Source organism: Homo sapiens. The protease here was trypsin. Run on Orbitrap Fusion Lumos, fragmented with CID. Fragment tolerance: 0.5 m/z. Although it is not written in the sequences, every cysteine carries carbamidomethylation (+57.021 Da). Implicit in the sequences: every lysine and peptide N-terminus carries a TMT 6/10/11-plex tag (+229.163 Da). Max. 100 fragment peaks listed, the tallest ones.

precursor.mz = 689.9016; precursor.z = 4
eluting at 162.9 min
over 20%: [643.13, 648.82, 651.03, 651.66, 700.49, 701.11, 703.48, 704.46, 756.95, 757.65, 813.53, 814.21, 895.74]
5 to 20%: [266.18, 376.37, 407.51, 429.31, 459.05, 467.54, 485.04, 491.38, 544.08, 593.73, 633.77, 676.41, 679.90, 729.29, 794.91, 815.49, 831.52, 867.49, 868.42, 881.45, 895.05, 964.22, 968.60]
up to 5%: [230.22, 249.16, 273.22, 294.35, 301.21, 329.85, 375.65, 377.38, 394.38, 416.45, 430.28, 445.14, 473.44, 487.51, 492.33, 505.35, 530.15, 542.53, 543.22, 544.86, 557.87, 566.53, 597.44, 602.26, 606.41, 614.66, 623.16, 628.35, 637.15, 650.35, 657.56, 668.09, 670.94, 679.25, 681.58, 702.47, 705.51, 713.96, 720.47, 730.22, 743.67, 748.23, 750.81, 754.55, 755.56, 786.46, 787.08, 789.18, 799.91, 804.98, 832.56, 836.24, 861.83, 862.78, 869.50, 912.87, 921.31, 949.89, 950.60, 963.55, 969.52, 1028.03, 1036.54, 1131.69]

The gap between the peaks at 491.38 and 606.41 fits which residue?
Spacing 115.03 -> aspartate (D), residue mass 115.03.

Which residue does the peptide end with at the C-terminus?
K = lysine.

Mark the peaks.
376.37 [y1 +K] | 491.38 [y2 +D] | 606.41 [y3 +D] | 703.48 [y4 +P] | 831.52 [y5 +Q] | 968.60 [y6 +H] | 485.04 [y6^2] | 566.53 [y7^2 +Y] | 729.29 [y10^2 +VIL] | 921.31 [y14^2] | 394.38 [b3^2 +KVT] | 459.05 [b4^2 +E] | 487.51 [b5^2 +G] | 544.08 [b6^2 +L] | 593.73 [b7^2 +V] | 651.03 [b8^2 +D] | 700.49 [b9^2 +V] | 756.95 [b10^2 +I] | 813.53 [b11^2 +L] | 895.05 [b12^2 +Y] | 643.13 [b13^3 +H] | 794.91 [b17^3] | 473.44 [y2-H2O] | 377.38 [y1 iso1] | 492.33 [y2 iso1] | 704.46 [y4 iso1] | 832.56 [y5 iso1] | 969.52 [y6 iso1]

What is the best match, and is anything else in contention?
KVTEGLVDVILYHQPDDK
Confidence in the match: 0.99

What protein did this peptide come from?
Heterogeneous nuclear ribonucleoprotein R (HNRNPR, O43390), residues 268 to 285.